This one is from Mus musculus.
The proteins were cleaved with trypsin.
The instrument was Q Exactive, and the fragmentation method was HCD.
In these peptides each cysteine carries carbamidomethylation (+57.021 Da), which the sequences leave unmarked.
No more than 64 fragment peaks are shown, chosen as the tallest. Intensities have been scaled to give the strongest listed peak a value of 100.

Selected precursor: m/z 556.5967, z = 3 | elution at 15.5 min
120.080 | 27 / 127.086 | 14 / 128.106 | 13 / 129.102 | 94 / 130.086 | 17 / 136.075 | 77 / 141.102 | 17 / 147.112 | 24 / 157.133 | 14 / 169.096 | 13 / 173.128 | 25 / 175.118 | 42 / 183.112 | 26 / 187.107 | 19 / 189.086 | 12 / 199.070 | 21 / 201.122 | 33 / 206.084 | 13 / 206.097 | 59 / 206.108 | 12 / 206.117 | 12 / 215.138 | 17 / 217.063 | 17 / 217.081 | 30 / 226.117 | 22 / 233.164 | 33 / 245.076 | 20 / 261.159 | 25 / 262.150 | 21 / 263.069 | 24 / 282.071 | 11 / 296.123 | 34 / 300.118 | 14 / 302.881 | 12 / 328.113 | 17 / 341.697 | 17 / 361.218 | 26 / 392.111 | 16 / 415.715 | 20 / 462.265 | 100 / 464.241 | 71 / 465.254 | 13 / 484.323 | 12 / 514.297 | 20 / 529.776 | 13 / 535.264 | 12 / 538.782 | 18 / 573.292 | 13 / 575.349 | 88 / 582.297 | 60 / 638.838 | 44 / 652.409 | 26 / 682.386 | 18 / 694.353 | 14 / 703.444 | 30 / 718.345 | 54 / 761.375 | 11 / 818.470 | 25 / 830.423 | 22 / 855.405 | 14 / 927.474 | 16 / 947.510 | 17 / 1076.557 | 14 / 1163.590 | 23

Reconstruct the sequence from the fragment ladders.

The precursor appears at m/z 556.5967 with charge 3+; its neutral mass is 1666.768 Da.

Reading the y ions from the C-terminus, with water plus a proton (19.018) as the start:
y1 175.118: +156.100 = R
y2 262.150: +87.032 = S
y3 361.218: +99.068 = V
y4 462.265: +101.047 = T
y5 575.349: +113.084 = L/I
y6 703.444: +128.095 = K
y7 818.470: +115.026 = D
y8 947.510: +129.040 = E
y9 1076.557: +129.047 = E
y10 1163.590: +87.033 = S
Step from the last y ion to MH+: 504.19 = a stretch that the mass alone does not identify

The b series is read from the N-terminus and starts from a proton (1.007):
b2 263.069: +262.062 = a gap that fits D + M(+15.99), or M + M (order open)
b3 392.111: +129.042 = E

From b 392.111, y 1163.590 and the neutral mass: 113.08 = L/I

The steps fix [gap 262.062]ELSEEDKLTVSR, where a mass stands for residues that they leave open. L is written for L/I.

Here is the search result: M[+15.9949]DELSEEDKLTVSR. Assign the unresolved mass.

- M[+15.9949]D: calculated 262.062, observed 262.062
The whole peptide comes to 1666.772 Da, against 1666.768 measured.

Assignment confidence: confident, 99%
Labelled peaks:
mz,ion
175.118,y1
262.150,y2
361.218,y3
462.265,y4
575.349,y5
703.444,y6
818.470,y7
947.510,y8
1076.557,y9
538.782,y9 2+
1163.590,y10
582.297,y10 2+
638.838,y11 2+
263.069,b2
392.111,b3
465.254,y8-H2O 2+
529.776,y9-H2O 2+
573.292,y10-H2O 2+
694.353,y12-H2O 2+
199.070,b2-CH4SO
328.113,b3-CH4SO
535.264,precursor-CH4SO 3+